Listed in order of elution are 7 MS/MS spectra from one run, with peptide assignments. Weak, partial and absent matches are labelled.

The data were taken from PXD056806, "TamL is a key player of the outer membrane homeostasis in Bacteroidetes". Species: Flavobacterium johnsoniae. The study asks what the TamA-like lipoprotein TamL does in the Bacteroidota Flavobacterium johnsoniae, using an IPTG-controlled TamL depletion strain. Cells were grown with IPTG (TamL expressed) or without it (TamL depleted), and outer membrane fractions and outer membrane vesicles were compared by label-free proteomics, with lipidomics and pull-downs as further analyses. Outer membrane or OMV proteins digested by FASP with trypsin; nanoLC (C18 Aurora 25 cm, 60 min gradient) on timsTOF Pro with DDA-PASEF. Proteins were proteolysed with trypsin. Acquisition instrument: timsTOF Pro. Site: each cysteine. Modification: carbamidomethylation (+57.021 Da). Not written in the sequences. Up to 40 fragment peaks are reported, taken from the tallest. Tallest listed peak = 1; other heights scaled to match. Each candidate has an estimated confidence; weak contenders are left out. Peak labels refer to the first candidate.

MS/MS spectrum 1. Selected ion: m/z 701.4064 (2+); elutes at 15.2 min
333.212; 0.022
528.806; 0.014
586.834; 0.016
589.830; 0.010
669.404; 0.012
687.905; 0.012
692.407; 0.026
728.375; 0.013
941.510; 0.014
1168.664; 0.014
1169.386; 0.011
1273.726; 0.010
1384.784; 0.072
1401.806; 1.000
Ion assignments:
333.21  y3 +VSK
586.83  y11(2+)
1273.73  y12 +T
1168.66  b11
692.41  parent-H2O(2+)
1401.81  parent
Interpretation: KTIGSRPLTDVSK - 90%

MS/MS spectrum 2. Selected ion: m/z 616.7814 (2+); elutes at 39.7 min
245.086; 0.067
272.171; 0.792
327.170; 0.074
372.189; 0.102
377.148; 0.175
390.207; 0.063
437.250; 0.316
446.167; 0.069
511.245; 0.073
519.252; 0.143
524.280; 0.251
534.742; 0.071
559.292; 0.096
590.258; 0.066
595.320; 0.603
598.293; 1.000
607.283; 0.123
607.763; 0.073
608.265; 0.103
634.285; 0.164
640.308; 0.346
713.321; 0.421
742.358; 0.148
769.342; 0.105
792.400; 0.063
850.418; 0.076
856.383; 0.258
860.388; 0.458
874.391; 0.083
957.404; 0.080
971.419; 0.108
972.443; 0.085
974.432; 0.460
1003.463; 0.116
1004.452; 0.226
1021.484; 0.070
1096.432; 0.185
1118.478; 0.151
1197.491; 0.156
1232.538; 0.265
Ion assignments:
390.21  y4
640.31  y6 +SY
769.34  y7 +E
856.38  y8 +S
1003.46  y9 +F
1118.48  y10 +D
607.28  parent-H2O(2+)
607.76  parent-NH3(2+)
608.27  parent-NH3(2+)+i
Interpretation: LDFSESYSGAR selected as M+1 - 90%

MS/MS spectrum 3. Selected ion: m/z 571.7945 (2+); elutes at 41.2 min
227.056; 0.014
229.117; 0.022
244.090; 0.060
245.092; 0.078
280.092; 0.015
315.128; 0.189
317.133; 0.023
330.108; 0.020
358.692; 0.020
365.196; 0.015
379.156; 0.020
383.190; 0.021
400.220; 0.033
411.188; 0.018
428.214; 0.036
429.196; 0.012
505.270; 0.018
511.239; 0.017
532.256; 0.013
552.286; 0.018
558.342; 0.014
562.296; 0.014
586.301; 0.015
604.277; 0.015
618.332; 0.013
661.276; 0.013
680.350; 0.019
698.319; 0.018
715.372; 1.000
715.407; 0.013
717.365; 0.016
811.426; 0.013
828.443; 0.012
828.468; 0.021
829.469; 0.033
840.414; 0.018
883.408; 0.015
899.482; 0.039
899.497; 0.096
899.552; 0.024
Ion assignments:
618.33  y6
715.37  y7 +P
828.47  y8 +L
899.50  y9 +A
244.09  b2 +DQ
315.13  b3 +A
428.21  b4 +L
811.43  y8-NH3
505.27  y10-H2O(2+)
411.19  b4-NH3
400.22  a4
229.12  internal-VE
Interpretation: DQALPGASVER - 70%; alternatively other - 30%

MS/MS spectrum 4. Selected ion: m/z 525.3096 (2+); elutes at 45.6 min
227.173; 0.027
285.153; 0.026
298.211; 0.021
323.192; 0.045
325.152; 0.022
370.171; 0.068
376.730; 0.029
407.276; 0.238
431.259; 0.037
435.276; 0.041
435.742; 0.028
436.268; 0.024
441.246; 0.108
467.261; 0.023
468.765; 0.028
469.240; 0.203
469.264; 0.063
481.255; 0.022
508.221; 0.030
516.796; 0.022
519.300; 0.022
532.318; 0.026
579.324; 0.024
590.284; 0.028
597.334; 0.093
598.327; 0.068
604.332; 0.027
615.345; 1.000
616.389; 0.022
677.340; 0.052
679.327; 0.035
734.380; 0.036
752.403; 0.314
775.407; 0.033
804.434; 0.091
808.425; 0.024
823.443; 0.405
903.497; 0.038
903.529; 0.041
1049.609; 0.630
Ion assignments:
431.26  y4
615.35  y6 +PS
752.40  y7 +H
823.44  y8 +A
468.77  y9(2+) +I
227.17  b2 +II
298.21  b3 +A
532.32  b5 +HP
804.43  b8 +SAN
903.50  b9 +V
597.33  y6-H2O
516.80  parent-NH3(2+)
1049.61  parent
285.15  internal-ANV
370.17  internal-PSAN
469.24  internal-PSANV
Interpretation: IIAHPSANVK - 99%

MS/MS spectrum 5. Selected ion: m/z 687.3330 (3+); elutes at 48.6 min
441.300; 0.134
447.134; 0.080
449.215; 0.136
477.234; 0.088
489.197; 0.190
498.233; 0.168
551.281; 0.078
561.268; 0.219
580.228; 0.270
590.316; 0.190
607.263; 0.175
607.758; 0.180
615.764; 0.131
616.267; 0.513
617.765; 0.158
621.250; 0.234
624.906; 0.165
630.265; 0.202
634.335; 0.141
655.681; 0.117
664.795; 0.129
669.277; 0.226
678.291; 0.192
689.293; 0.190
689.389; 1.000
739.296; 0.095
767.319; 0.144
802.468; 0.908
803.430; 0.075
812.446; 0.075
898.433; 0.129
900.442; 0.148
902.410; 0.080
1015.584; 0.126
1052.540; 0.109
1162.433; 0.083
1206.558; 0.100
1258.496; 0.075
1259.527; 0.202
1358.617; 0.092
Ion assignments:
477.23  y4
590.32  y5 +I
689.39  y6 +V
802.47  y7 +I
1015.58  y9 +NV
898.43  y16(2+)
580.23  b10(2+)
1258.50  b11 +V
621.25  b11-NH3(2+)
447.13  internal-CGDN
449.22  internal-PHVD
Interpretation: YTPHVDCGDNVIVINSEK - 90%

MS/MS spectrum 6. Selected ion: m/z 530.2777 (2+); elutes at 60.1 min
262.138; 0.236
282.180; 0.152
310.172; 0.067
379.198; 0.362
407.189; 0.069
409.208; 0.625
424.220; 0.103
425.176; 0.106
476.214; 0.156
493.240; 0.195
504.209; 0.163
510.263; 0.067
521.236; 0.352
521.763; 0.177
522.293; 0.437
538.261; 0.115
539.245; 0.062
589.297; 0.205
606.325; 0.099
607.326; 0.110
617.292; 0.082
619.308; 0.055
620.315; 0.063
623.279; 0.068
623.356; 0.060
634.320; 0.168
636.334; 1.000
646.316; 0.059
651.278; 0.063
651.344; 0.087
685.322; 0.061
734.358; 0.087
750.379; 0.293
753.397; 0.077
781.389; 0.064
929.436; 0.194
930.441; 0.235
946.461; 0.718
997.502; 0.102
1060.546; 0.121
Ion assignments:
262.14  y2 +DK
409.21  y3 +F
522.29  y4 +L
636.33  y5 +N
750.38  y6 +N
946.46  y8 +N[Ammonia-loss]V
310.17  b3 +LN[Ammonia-loss]V
424.22  b4 +N
538.26  b5 +N
651.34  b6 +L
619.31  y5-NH3
929.44  y8-NH3
407.19  b4-NH3
521.24  b5-NH3
634.32  b6-NH3
781.39  b7-NH3
282.18  a3
510.26  a5
521.76  parent-NH3(2+)
425.18  internal-N[Ammonia-loss]VNN
Interpretation: LN[Ammonia-loss]VNNLFDK - 75%; alternatively other - 25%

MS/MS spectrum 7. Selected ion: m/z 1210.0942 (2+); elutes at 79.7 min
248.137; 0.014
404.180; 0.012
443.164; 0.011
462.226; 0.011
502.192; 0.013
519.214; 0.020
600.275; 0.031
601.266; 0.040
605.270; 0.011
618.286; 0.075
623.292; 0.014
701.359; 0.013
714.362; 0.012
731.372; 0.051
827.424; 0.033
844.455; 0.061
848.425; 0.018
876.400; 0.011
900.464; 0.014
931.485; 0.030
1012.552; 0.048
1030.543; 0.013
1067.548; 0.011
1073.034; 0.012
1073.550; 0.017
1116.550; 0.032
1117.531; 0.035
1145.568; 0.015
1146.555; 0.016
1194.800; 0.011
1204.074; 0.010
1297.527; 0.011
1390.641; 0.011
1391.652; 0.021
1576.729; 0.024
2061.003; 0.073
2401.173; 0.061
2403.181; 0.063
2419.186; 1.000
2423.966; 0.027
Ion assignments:
701.36  y5
848.43  y6 +F
1116.55  y9 +PGN
519.21  b4
618.29  b5 +V
731.37  b6 +L
844.46  b7 +L
931.49  b8 +S
1030.54  b9 +V
1145.57  b10 +N[Deamidated]
502.19  b4-NH3
600.28  b5-H2O
601.27  b5-NH3
827.42  b7-NH3
1012.55  b9-H2O
248.14  a2
2419.19  parent
Interpretation: QFQDVLLSVN[Deamidated]GTPGNFYDYLK - 85%; alternatively QFQDVLLSVNGTPGN[Deamidated]FYDYLK - 10%
Same sequence; the site is what is uncertain.